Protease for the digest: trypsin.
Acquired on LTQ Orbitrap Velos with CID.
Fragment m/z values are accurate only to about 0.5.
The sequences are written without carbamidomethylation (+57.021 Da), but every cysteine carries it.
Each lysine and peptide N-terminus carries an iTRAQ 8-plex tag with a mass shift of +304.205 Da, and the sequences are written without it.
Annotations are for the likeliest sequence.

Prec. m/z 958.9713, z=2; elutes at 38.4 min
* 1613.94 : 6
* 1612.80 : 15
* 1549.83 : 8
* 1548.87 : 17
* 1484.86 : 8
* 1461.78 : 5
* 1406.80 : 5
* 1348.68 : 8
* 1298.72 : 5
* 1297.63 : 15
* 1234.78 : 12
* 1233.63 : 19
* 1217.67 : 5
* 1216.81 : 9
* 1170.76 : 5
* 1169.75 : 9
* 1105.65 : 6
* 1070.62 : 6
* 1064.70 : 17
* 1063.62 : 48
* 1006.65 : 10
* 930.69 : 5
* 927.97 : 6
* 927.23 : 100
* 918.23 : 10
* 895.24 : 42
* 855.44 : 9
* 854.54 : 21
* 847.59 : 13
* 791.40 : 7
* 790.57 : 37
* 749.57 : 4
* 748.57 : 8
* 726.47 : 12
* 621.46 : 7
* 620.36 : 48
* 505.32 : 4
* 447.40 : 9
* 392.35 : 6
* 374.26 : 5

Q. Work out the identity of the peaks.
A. 447.40 y4 | 854.54 y7 +M(ox)M(ox)I | 1070.62 y9 +TD | 1169.75 y10 +V | 1297.63 y11 +Q | 392.35 b1 +S | 505.32 b2 +L | 620.36 b3 +D | 748.57 b4 +Q | 847.59 b5 +V | 1063.62 b7 +TD | 930.69 b6-18 | 621.46 b3 isotope | 749.57 b4 isotope | 855.44 y7 isotope | 1064.70 b7 isotope | 1170.76 y10 isotope | 1298.72 y11 isotope

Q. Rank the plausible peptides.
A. SLDQVTDM(ox)M(ox)IANSR
Reliability: firm